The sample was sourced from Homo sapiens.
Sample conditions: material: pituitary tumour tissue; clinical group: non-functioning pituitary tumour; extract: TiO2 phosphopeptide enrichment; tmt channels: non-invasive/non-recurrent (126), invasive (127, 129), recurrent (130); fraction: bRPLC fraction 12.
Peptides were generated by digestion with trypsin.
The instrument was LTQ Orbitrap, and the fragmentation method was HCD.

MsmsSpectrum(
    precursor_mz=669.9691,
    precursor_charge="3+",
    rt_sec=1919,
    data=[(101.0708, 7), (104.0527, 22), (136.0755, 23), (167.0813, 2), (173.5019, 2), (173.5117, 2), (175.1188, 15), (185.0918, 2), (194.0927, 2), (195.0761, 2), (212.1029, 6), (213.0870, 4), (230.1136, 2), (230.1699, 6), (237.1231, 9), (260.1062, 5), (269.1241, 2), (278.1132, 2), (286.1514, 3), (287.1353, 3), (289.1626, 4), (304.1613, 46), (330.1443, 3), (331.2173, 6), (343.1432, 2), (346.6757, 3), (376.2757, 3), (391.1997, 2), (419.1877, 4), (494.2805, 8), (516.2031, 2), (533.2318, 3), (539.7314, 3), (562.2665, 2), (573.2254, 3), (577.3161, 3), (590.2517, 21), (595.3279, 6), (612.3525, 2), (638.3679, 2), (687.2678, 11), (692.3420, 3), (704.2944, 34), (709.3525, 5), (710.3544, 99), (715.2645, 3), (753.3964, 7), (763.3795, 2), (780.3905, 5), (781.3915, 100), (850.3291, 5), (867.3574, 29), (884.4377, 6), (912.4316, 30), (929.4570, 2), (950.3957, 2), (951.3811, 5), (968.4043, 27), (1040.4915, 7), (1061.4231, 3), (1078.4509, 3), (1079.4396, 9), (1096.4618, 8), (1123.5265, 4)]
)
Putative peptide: (+229.16)-TYTDAMQTYNGNDER
Confidence: 0.99
Modified residues: a TMT 6/10/11-plex tag on the N-terminus
Theoretical neutral mass: 2006.8843 Da
Precursor mass error: +0.6 ppm
Intensity explained: 90%
Cleavages seen: 14 of 14
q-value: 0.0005
Protein: Tetraspanin-7 (TSPAN7, P41732)
Position in protein: 123-137
Taxon: Homo sapiens
Measured neutral mass: 2006.885 Da
Residues whose order the peaks leave open: none
Fragment annotation: [(101.0708, "imm(Q)"), (104.0527, "imm(M)"), (136.0755, "imm(Y)"), (175.1188, "y1"), (212.1029, "internal QT-H2O"), (230.1136, "internal QT"), (230.1699, "cleaved tag"), (260.1062, "internal MQ"), (278.1132, "internal YN"), (286.1514, "y2-H2O"), (287.1353, "y2-NH3"), (304.1613, "y2"), (331.2173, "b1"), (419.1877, "y3"), (494.2805, "b2"), (516.2031, "y4-NH3"), (533.2318, "y4"), (539.7314, "y9-H2O++"), (573.2254, "y5-NH3"), (577.3161, "b3-H2O"), (590.2517, "y5"), (595.3279, "b3"), (687.2678, "y6-NH3"), (692.3420, "b4-H2O"), (704.2944, "y6"), (710.3544, "b4"), (753.3964, "a5"), (763.3795, "b5-H2O"), (781.3915, "b5"), (850.3291, "y7-NH3"), (867.3574, "y7"), (884.4377, "a6"), (912.4316, "b6"), (950.3957, "y8-H2O"), (951.3811, "y8-NH3"), (968.4043, "y8"), (1040.4915, "b7"), (1078.4509, "y9-H2O"), (1079.4396, "y9-NH3"), (1096.4618, "y9"), (1123.5265, "b8-H2O")]